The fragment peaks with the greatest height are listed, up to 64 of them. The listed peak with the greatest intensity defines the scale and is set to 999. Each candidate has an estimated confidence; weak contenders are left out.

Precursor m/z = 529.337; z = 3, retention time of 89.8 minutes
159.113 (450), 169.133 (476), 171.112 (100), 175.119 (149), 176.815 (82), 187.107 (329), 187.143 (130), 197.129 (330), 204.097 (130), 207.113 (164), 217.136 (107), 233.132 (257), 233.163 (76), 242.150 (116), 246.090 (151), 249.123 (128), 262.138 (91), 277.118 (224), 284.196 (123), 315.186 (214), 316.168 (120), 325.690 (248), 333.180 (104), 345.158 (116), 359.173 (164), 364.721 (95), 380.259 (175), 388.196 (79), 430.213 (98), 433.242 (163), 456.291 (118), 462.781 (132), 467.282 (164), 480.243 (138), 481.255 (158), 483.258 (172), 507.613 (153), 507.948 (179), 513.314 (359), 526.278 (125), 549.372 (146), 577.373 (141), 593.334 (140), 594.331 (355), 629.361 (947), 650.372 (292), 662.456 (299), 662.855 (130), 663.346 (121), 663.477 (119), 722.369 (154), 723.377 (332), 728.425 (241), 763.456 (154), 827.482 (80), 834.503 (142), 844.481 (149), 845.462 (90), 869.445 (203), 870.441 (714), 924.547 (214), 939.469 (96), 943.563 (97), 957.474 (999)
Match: LKLPPIPVVPVSAQK
Estimated confidence: probable
Modified residues: none
Monoisotopic mass: 1584.9967 Da
Bonds covered: 6 of 14
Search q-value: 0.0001
What each peak is:
b3-18^2 169.13
y6^2 315.19
y7^2 364.72
b7^2 380.26
y4 433.24
y9^2 462.78
int. PVSAQ 483.26
b5 549.37
y6 629.36
b6 662.46
y7 728.43
y8 827.48
y9 924.55

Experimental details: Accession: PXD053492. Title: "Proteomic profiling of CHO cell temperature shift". Taxonomy: Cricetulus griseus. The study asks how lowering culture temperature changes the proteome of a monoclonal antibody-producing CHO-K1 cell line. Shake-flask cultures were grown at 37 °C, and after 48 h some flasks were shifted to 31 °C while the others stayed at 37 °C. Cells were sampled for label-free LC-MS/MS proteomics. Digestion of the proteins employed trypsin. These are HCD spectra acquired on Orbitrap Eclipse.